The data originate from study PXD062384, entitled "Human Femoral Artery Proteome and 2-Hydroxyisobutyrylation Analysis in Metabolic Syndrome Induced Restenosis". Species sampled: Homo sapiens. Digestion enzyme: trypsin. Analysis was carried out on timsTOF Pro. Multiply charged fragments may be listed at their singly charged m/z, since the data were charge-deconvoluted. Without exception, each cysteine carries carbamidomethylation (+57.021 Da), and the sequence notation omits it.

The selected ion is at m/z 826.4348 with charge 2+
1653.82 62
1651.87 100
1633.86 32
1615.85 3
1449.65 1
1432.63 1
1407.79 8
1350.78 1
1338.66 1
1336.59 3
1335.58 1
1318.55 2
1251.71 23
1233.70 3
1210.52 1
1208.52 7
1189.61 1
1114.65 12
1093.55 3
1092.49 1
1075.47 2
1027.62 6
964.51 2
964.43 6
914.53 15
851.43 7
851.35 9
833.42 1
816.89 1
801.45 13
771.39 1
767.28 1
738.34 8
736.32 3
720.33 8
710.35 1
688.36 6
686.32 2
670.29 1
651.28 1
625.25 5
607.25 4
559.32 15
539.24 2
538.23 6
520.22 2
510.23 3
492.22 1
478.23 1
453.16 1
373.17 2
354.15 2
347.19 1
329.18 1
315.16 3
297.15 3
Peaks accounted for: 559.32 [y5] | 688.36 [y6 +E] | 801.45 [y7 +I] | 914.53 [y8 +I] | 1027.62 [y9 +L] | 1114.65 [y10 +S] | 1251.71 [y11 +H] | 1350.78 [y12 +V] | 1407.79 [y13 +G] | 538.23 [b5] | 625.25 [b6 +S] | 738.34 [b7 +L] | 851.43 [b8 +I] | 964.51 [b9 +I] | 1093.55 [b10 +E] | 1233.70 [y11-H2O] | 520.22 [b5-H2O] | 607.25 [b6-H2O] | 720.33 [b7-H2O] | 833.42 [b8-H2O] | 510.23 [a5] | 710.35 [a7] | 1651.87 [precursor]
Proposed peptide: EN(deam)GVHSLIIEPVTSR
Conf.: good
Elemental formula: C71H118N20O25
Precursor mass error: -1.6 ppm
Bond coverage: 9 of 14
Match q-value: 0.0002
Source protein: Palladin (PALLD, Q8WX93)
Protein positions: 1187-1201
Species: Homo sapiens